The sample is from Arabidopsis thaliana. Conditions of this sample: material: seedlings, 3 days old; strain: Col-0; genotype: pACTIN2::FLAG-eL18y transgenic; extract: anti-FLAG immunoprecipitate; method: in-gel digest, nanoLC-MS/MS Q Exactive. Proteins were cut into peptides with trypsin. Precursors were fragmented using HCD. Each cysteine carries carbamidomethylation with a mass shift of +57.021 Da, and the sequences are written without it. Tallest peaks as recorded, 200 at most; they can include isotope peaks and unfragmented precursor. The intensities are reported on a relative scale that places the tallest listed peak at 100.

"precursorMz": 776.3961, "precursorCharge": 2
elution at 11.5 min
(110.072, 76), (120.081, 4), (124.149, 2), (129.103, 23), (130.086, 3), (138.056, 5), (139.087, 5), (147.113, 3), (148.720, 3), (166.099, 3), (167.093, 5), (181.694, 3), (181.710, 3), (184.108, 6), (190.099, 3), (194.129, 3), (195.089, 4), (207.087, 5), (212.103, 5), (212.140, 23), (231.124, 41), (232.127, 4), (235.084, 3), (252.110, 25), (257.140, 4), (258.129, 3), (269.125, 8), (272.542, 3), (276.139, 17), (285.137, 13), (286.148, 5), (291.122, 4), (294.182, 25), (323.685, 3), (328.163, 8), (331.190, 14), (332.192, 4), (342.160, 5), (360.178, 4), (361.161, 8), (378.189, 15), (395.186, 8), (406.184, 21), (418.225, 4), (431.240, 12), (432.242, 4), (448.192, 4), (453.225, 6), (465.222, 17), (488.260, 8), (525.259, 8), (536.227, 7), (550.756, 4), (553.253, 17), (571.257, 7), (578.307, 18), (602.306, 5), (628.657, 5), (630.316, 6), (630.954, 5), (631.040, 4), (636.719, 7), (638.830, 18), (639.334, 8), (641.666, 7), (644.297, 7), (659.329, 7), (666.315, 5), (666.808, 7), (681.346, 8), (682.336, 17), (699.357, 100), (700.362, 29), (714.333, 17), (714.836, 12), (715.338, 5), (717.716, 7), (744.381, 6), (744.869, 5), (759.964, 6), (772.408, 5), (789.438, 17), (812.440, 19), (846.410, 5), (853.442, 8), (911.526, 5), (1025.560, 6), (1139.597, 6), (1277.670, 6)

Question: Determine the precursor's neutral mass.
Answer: In daltons, 1550.778, from (m/z − 1.00728) × 2.

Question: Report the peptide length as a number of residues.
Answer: 13 residues in total.

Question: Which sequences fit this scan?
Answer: M[Oxidation]KHNNVIPNGHFK - 0.99

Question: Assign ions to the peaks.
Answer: 110.072 = immonium H, 120.081 = immonium F, 129.103 = y1-H2O+, 130.086 = y1-NH3+, 147.113 = y1+, 167.093 = internal GH-CO, 184.108 = internal PN-CO, 195.089 = internal GH, 212.103 = internal PN, 212.140 = b2-CH4SO+, 252.110 = internal HN, 257.140 = internal HF-CO, 258.129 = b2-H2O+, 269.125 = internal PNG, 276.139 = b2+, 285.137 = internal HF, 294.182 = y2+, 328.163 = internal NNV, 342.160 = internal GHF, 395.186 = b3-H2O+, 406.184 = internal PNGH, 431.240 = y3+, 432.242 = y3+ isotope, 465.222 = internal HNNV, 488.260 = y4+, 553.253 = internal PNGHF, 602.306 = y5+, 630.316 = y11-NH3++, 638.830 = y11++, 639.334 = y11++ isotope, 682.336 = y6-NH3+, 699.357 = y6+, 700.362 = y6+ isotope, 789.438 = b7-CH4SO+, 812.440 = y7+, 853.442 = b7+, 1025.560 = y9+, 1139.597 = y10+

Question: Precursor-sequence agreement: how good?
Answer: Referenced to the computed m/z of 776.3961, the error is 0.0 ppm.

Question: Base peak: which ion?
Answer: m/z 699.357 is y6+: the last 6 residues (PNGHFK), charge 1+.